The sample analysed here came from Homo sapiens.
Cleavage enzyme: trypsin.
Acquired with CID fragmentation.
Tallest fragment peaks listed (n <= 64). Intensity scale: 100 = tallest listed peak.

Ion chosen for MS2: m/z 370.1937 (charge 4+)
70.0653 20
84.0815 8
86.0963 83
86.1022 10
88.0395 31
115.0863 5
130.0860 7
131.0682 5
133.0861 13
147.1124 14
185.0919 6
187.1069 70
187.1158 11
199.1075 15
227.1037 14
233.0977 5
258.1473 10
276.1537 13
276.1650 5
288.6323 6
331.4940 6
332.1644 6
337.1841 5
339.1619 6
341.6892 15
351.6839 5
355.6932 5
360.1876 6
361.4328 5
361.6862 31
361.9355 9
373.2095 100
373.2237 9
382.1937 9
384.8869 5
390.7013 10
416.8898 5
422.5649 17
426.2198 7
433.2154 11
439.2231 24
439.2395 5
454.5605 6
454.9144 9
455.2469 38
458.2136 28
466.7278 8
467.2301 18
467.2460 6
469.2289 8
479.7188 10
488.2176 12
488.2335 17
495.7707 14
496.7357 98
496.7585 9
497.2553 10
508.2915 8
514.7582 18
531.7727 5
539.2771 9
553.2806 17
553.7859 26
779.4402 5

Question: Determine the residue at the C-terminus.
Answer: It is lysine (K).

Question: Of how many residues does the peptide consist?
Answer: It contains 13 residues.

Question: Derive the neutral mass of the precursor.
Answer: The calculation (m/z − 1.00728) × 4 returns 1476.746 Da.

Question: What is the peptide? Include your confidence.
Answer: DPNHFRPAGLPEK - 99%

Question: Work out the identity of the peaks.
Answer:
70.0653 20 Imm-P
84.0815 8 Imm-K-NH3
86.0963 83 Imm-L/I
86.1022 10 none
88.0395 31 a1+
115.0863 5 none
130.0860 7 y1-NH3+
131.0682 5 none
133.0861 13 none
147.1124 14 y1+
185.0919 6 a2+
187.1069 70 y3++
187.1158 11 none
199.1075 15 int. PE-CO
227.1037 14 int. PE
233.0977 5 none
258.1473 10 y2-H2O+
276.1537 13 y2+
276.1650 5 none
288.6323 6 none
331.4940 6 b9+++
332.1644 6 none
337.1841 5 none
339.1619 6 none
341.6892 15 none
351.6839 5 none
355.6932 5 none
360.1876 6 none
361.4328 5 none
361.6862 31 none
361.9355 9 none
373.2095 100 y3+
373.2237 9 none
382.1937 9 none
384.8869 5 none
390.7013 10 none
416.8898 5 none
422.5649 17 y11+++
426.2198 7 none
433.2154 11 none
439.2231 24 none
439.2395 5 none
454.5605 6 none
454.9144 9 y12+++
455.2469 38 none
458.2136 28 none
466.7278 8 none
467.2301 18 none
467.2460 6 none
469.2289 8 none
479.7188 10 none
488.2176 12 b9-NH3++
488.2335 17 none
495.7707 14 none
496.7357 98 b9++
496.7585 9 none
497.2553 10 none
508.2915 8 none
514.7582 18 none
531.7727 5 none
539.2771 9 none
553.2806 17 b10++
553.7859 26 none
779.4402 5 none

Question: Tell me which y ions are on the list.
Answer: y1, y2, y3, y11 and y12.

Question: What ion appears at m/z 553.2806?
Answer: m/z 553.2806 represents b10++, namely the first 10 residues (DPNHFRPAGL), charge 2+.

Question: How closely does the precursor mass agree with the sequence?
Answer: Computed m/z 370.1941, giving -1.1 ppm error.